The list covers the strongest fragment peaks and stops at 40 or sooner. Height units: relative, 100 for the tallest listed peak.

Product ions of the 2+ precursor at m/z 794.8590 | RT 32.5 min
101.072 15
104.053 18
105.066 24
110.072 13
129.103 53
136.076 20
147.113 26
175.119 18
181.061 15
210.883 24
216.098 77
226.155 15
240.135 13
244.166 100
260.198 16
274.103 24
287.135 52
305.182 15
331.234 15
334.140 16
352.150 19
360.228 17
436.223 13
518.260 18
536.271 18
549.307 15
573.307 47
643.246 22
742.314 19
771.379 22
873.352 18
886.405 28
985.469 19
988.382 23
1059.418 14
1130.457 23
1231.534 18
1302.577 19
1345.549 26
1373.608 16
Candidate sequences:
1. SQAADMVDAGHFDPK (prob. 0.99)
Chemical formula: C67H101N19O24S; Calculated mass: 1587.6988 Da; Error: +3.0 ppm; Matched intensity: 53%; Backbone bonds with an ion: 8 of 14; From protein: Spectrin beta chain (LOC116290061, A0A6P8HCV3); Protein positions: 1486-1500
Fragment annotation: {"y1": 147.113, "y2": 244.166, "y7": 771.379, "y8": 886.405, "y9": 985.469, "y11": 1231.534, "y12": 1302.577, "y13": 1373.608, "b2": 216.098, "b3": 287.135, "b13": 1345.549, "y1-H2O": 129.103, "y2-H2O": 226.155, "Q immonium": 101.072, "M immonium": 104.053, "H immonium": 110.072}

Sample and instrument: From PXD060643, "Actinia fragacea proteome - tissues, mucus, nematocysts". Derived from Actinia fragacea. enzyme=trypsin. MS/MS on Q Exactive HF, fragmentation by HCD.